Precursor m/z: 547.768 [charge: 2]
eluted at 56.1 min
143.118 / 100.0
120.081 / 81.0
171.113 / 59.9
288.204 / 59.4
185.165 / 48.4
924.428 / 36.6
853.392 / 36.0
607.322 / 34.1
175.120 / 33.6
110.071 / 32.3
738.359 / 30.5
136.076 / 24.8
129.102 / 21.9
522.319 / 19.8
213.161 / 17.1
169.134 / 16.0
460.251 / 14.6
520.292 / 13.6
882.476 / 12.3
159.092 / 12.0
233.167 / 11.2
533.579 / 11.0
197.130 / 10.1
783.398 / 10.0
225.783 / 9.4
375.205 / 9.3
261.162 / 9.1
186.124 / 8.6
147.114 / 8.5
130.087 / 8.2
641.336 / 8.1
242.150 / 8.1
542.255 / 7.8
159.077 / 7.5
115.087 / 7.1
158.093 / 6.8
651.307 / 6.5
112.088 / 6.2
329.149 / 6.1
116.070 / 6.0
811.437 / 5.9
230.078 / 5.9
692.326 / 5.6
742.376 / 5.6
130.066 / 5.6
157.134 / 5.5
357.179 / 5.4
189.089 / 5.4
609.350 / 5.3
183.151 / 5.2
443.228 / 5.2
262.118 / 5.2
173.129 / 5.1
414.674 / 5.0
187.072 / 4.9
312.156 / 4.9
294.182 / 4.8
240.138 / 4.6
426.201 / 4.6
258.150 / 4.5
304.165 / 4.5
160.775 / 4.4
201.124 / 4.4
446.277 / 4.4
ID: GLADMFGDLR
Estimated confidence: 0.99
Modifications: none
Matched intensity: 54%
Cleavages seen: 7 of 9
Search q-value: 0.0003
Precursor neutral mass: 1093.521 Da
Residues whose order the peaks leave open: G1-L2, G7-D8
Marked peaks:
y(1) 175.120
y(2) 288.204
y(4) 460.251
y(5) 607.322
y(5)^2 304.165
y(6) 738.359
y(7) 853.392
y(8) 924.428
b(2) 171.113
b(3) 242.150
b(4) 357.179
y(1)-17 158.093
y(4)-17 443.228
a(2) 143.118
internal-AD-28 159.077
internal-AD 187.072
R-17 immonium 112.088
F immonium 120.081

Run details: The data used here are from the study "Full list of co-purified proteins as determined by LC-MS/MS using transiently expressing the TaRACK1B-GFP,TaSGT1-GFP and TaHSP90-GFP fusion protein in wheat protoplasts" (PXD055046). Material from Triticum aestivum was analysed. Sample conditions: material: protoplasts; genotype: transient expression of TaSGT1-GFP; treatment: bait TaSGT1-GFP; time: 16 h after transfection; extract: immunoprecipitation eluate. The protein sample was treated with trypsin for digestion. The method of fragmentation was HCD.